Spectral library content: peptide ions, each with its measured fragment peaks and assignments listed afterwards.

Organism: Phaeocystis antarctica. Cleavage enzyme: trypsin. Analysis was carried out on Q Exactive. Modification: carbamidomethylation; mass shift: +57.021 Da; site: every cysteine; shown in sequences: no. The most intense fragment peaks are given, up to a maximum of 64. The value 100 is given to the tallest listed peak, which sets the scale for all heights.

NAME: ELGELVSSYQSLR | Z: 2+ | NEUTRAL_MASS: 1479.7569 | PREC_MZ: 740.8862
M/Z          Int.         assignment
--------------------------------------
102.055      18           a1
120.081      46
129.102      83
130.050      12
130.086      20
136.075      31           immonium Y
147.113      27
157.060      11
157.133      12
159.091      23
169.061      20
171.112      12
175.119      29           y1
183.149      27
185.091      25
185.128      12
185.164      13
187.071      59
196.071      15
197.128      16
201.123      14
204.134      24
207.112      10
211.144      28
214.082      11
215.138      39           a2
225.123      18           b2-H2O
228.170      21
240.133      24
242.149      10
243.134      24           b2
246.108      15
254.148      15
256.092      30
256.128      24           VSS-H2O internal
258.144      24
274.102      20
274.139      13           VSS internal
300.155      35           b3
301.186      100
304.131      14
325.113      73
343.124      77
357.213      22
361.137      11
411.187      17           b4-H2O
429.282      31
490.191      35
496.255      13
528.346      12
626.398      37
666.357      10           y5
753.380      14           y6
785.487      33
840.419      68           y7
895.461      11
939.486      42           y8
966.496      11
971.560      20
972.565      22
1052.575     18           y9
1053.564     12
1095.528     16
1238.652     19
Chance of being right: 0.99

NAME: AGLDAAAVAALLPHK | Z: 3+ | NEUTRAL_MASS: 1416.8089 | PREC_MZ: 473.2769
M/Z          Int.         assignment
--------------------------------------
101.071      20           a2
102.055      26
110.072      58           immonium H
112.086      7
115.087      19
116.071      8
120.081      100
129.066      21           b2
129.102      62           y1-H2O
130.064      8
130.086      17           y1-NH3
136.076      40
141.102      8
143.081      21
143.118      59
147.112      31           y1
156.076      7
157.133      16
158.092      8
159.076      25
159.091      15
166.060      9
169.097      16
169.133      6
171.113      23
173.128      17
175.119      48
183.112      8
185.128      9
185.165      20
187.071      22
187.107      7
197.128      17
201.123      17
211.143      7
214.118      16           AAA internal
215.138      32
228.133      6
229.118      15
235.120      45
242.149      17           b3
243.132      15
253.130      7
258.108      37           DAA internal
266.160      15           y2-H2O
284.171      18           y2
286.139      8            GLD internal
288.203      9
313.185      8            AAAV internal
329.143      23           DAAA internal
345.224      6
357.178      8            b4
363.213      15           y3-H2O
381.224      100          y3
458.308      6
494.308      14           y4
616.374      16
618.354      6
660.362      13
678.424      17           y6
702.411      36
749.462      30           y7
831.452      8
848.539      6            y8
Chance of being right: 0.99

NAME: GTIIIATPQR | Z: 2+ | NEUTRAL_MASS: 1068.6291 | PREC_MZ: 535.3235
M/Z          Int.         assignment
--------------------------------------
74.061       5            immonium T
84.045       9            immonium Q-NH3
84.081       16
86.097       100          immonium L/I
87.056       5
88.040       6
101.071      6            immonium Q
102.055      6
104.053      12
110.072      17
120.081      16
127.087      5
129.103      23
130.087      8
131.082      2            a2
136.076      20
143.118      4
147.113      16
156.077      6
158.101      10
159.091      4
159.113      4
169.097      6
169.133      3
175.119      15           y1
181.109      4
183.113      4
185.165      8
187.108      37
187.144      3
197.129      2
199.180      5
200.103      2
201.123      6
203.121      28
209.103      12
212.103      2
213.159      4
215.103      2
215.139      4
218.151      2
227.175      4
229.119      3
231.116      4
234.145      3
254.150      16           b3-H2O
260.197      5
272.160      8            b3
280.139      4
301.114      4
383.203      2            y3-NH3
400.229      5            y3
454.231      4
464.178      2
554.303      4            y5-H2O
564.287      6
572.318      12           y5
640.306      5
657.238      4
685.399      15           y6
711.328      2
780.392      4
798.477      6            y7
839.400      5
Chance of being right: 0.99

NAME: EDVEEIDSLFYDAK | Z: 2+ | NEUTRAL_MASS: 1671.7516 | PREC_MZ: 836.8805
M/Z          Int.         assignment
--------------------------------------
120.081      40           immonium F
129.102      37           y1-H2O
136.075      35           immonium Y
147.112      22           y1
159.076      9
159.091      26
169.133      29
175.119      44
185.165      12
187.144      24
197.128      29
199.071      10
199.107      18
201.123      30           y2-NH3
211.143      10
212.102      9
213.086      10
215.139      30
216.097      11
217.081      9            a2
217.136      31
218.150      10           y2
226.118      9
227.066      10           b2-H2O
227.102      24
229.118      19
230.113      22
240.134      17
242.149      20
243.133      8
245.076      38           b2
245.131      46
258.107      11
274.187      52
284.124      10
298.139      24
325.185      11
354.167      11
371.193      33
496.237      18           y4
584.228      11           b5-H2O
643.302      10           y5
679.311      11
756.387      10           y6
832.359      100
843.427      9            y7
914.429      51
930.574      9
943.451      9
945.443      49
958.459      20           y8
1058.534     35
1071.543     24           y9
1072.518     8
1131.510     21
1187.578     31
1200.571     11           y10
1243.697     40
1244.716     21
1260.606     8
1312.647     10
1315.648     10
1357.617     30
1428.713     8            y12
Chance of being right: 0.99

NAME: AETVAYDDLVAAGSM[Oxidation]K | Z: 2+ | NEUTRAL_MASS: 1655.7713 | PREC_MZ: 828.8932
M/Z          Int.         assignment
--------------------------------------
120.080      10
129.066      7            AG internal
129.102      38           y1-H2O
136.075      13           immonium Y
142.689      6
147.113      6            y1
155.082      7
165.893      7
167.080      6
171.113      9            VA internal
173.092      17           a2
173.128      51           TV-CO internal
175.119      12
183.112      8            TV-H2O internal
185.092      11
195.075      7
201.087      88           b2
201.123      33           TV internal
213.087      14           ET-H2O internal
228.133      10
231.097      7            ET internal
272.125      12
272.157      12
284.124      100          b3-H2O
294.143      13           y2
302.133      80           b3
328.150      8
355.160      11
355.196      24
374.204      17           y4-CH4SO
383.193      39           b4-H2O
401.204      10           b4
438.202      57           y4
445.239      28           y5-CH4SO
454.228      14           y9 2+
509.239      46           y5
516.279      55           y6-CH4SO
580.273      68           y6
615.343      13           y7-CH4SO
679.345      13           y7
958.486      15           y10-CH4SO
959.505      15
1022.472     15           y10
1121.554     43           y11-CH4SO
1185.550     41           y11
1192.599     53
1193.582     16
1256.587     37           y12
Chance of being right: 0.99